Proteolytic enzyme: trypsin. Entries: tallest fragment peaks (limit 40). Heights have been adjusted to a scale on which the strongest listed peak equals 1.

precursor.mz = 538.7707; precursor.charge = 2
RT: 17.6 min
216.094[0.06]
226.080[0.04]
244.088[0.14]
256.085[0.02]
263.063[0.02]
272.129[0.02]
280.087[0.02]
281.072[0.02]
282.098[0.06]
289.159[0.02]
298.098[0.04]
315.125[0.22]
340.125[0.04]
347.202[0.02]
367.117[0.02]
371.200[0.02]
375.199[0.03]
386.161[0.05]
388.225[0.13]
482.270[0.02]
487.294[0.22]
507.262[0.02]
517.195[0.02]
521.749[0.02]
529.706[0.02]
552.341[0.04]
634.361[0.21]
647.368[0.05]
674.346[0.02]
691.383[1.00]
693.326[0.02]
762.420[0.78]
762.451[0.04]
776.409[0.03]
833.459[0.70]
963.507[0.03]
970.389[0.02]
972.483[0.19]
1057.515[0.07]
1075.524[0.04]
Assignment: NEAAGFVVNR
Est. probability: 0.99
Modified residues: none
Theoretical neutral mass: 1075.5411 Da
Error: -13.2 ppm
Share of listed intensity explained: 81%
Backbone bonds with an ion: 7 of 9
Measured neutral mass: 1075.527 Da
Stretches of unproven order: N1-E2, N9-R10
Peak identities: 289.159 = y2; 388.225 = y3; 487.294 = y4; 634.361 = y5; 691.383 = y6; 762.420 = y7; 833.459 = y8; 244.088 = b2; 315.125 = b3; 386.161 = b4; 272.129 = y2-NH3; 371.200 = y3-NH3; 674.346 = y6-NH3; 226.080 = b2-H2O; 298.098 = b3-NH3; 216.094 = a2; 375.199 = int(AGFV)